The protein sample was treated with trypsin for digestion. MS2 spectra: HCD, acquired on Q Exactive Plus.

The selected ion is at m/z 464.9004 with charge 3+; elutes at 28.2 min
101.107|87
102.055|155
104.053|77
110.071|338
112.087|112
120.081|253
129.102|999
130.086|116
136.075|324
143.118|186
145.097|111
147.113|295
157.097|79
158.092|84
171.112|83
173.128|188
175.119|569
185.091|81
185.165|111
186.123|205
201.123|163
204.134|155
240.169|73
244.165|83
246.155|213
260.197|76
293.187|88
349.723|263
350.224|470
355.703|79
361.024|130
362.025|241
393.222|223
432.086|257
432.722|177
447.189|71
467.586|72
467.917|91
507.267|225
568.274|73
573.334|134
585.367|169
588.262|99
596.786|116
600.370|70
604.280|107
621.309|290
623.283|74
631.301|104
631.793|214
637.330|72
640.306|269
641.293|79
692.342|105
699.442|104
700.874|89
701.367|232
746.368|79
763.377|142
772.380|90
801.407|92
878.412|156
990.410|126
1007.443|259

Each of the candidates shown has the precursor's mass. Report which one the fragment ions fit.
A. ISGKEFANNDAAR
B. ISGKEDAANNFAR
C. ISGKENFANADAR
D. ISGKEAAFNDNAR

Option B: ISGKEDAANNFAR. Matches (b and y ions) = 8 for A, 14 for B, 8 for C and 8 for D.

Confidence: very strong, 99%
What each peak is:
  101.11 K immonium
  102.06 E immonium
  112.09 R-NH3 immonium
  120.08 F immonium
  158.09 y1-NH3
  173.13 a2
  175.12 y1
  201.12 b2
  246.16 y2
  393.22 y3
  507.27 y4
  568.27 y10^2+
  596.79 y11^2+
  604.28 y5-NH3
  621.31 y5
  631.30 y12-H2O^2+
  631.79 y12-NH3^2+
  640.31 y12^2+
  692.34 y6
  746.37 y7-NH3
  763.38 y7
  772.38 b8
  878.41 y8
  990.41 y9-NH3
  1007.44 y9